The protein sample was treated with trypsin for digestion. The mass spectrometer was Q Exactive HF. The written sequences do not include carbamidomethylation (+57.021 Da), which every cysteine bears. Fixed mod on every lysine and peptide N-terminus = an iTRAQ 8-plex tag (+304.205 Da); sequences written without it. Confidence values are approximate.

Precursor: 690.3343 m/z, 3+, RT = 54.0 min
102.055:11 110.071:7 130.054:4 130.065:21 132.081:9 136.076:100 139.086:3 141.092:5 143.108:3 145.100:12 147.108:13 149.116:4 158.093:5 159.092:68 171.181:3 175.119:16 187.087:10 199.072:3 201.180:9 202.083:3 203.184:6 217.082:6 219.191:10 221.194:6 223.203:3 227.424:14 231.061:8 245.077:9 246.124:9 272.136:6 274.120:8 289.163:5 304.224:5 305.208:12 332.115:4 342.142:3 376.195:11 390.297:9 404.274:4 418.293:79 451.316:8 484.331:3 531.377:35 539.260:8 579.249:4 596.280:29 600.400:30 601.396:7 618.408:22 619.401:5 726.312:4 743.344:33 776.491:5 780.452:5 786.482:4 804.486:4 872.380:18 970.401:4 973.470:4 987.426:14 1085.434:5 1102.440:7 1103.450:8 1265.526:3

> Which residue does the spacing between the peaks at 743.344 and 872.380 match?
Observed difference: 129.036. Matching residue: glutamate (E). Residue mass: 129.043.

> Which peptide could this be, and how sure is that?
LISWYDN(+0.98)EFGYSNR
Probability: 99%
Not ruled out: nothing close

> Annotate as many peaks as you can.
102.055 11 Imm-E
110.071 7 ?
130.054 4 ?
130.065 21 ?
132.081 9 ?
136.076 100 Imm-Y
139.086 3 ?
141.092 5 ?
143.108 3 ?
145.100 12 ?
147.108 13 ?
149.116 4 ?
158.093 5 y1-NH3
159.092 68 Imm-W
171.181 3 ?
175.119 16 y1
187.087 10 ?
199.072 3 ?
201.180 9 ?
202.083 3 internal SN
203.184 6 ?
217.082 6 internal N(+0.98)E-CO
219.191 10 ?
221.194 6 ?
223.203 3 ?
227.424 14 ?
231.061 8 internal DN(+0.98)
245.077 9 internal N(+0.98)E
246.124 9 internal SW-CO
272.136 6 y2-NH3
274.120 8 internal SW
289.163 5 y2
304.224 5 ?
305.208 12 ?
332.115 4 ?
342.142 3 ?
376.195 11 y3
390.297 9 a1
404.274 4 ?
418.293 79 b1
451.316 8 ?
484.331 3 ?
531.377 35 b2
539.260 8 y4
579.249 4 y5-NH3
596.280 29 y5
600.400 30 b3-H2O
601.396 7 ?
618.408 22 b3
619.401 5 ?
726.312 4 y6-NH3
743.344 33 y6
776.491 5 a4
780.452 5 ?
786.482 4 b4-H2O
804.486 4 b4
872.380 18 y7
970.401 4 y8-NH3
973.470 4 ?
987.426 14 y8
1085.434 5 y9-NH3
1102.440 7 y9
1103.450 8 y9 M+1
1265.526 3 y10

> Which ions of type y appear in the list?
y1, y2, y3, y4, y5, y6, y7, y8, y9 and y10.